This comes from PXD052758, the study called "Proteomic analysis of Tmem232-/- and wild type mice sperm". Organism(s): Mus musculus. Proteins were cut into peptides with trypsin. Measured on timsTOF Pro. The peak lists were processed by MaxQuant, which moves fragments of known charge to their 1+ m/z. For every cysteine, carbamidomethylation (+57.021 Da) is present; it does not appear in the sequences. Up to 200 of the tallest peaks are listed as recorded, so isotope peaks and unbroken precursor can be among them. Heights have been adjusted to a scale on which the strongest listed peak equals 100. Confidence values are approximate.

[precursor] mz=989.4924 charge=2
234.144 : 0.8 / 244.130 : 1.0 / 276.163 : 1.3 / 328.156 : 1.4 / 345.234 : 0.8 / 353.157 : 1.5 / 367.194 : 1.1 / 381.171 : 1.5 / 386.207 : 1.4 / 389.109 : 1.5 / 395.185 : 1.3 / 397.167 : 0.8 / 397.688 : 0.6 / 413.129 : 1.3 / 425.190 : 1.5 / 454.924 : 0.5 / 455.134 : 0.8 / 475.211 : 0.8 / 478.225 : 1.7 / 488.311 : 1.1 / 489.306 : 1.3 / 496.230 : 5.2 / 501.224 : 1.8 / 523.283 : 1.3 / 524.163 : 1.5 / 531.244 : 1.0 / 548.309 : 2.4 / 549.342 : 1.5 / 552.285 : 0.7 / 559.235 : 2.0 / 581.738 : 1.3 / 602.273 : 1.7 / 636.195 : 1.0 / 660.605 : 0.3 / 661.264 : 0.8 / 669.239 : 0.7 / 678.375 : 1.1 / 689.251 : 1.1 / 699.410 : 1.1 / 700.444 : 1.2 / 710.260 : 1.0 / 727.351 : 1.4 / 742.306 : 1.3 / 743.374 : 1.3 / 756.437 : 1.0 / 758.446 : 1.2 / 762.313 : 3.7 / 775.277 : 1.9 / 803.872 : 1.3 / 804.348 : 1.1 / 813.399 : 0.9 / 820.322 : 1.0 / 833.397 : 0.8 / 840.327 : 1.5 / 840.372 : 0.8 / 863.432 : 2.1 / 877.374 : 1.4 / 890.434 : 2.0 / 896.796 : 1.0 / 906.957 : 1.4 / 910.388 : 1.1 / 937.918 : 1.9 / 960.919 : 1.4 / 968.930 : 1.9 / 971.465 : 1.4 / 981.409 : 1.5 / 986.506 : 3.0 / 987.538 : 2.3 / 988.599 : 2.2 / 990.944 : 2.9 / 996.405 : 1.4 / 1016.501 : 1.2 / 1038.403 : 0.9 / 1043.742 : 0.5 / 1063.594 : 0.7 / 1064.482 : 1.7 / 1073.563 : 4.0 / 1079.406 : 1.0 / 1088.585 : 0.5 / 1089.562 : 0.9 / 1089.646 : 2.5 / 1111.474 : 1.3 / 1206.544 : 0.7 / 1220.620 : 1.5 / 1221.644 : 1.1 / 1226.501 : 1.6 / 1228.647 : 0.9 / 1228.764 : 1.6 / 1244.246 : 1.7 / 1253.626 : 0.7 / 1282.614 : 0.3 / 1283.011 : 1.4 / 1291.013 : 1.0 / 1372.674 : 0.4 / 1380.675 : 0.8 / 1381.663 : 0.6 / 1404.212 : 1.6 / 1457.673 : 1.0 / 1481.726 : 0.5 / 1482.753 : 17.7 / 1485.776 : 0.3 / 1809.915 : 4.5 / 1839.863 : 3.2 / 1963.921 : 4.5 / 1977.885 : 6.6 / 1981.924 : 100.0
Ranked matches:
* (+26)-AAPTEPPEAPEATAAGGVTSK (40%)
Ions assigned: 234.144 [y2], 367.194 [b4], 478.225 [b5-H2O], 496.230 [b5], 548.309 [y6], 890.434 [b9], 1088.585 [y12], 1482.753 [y16], 1809.915 [y19]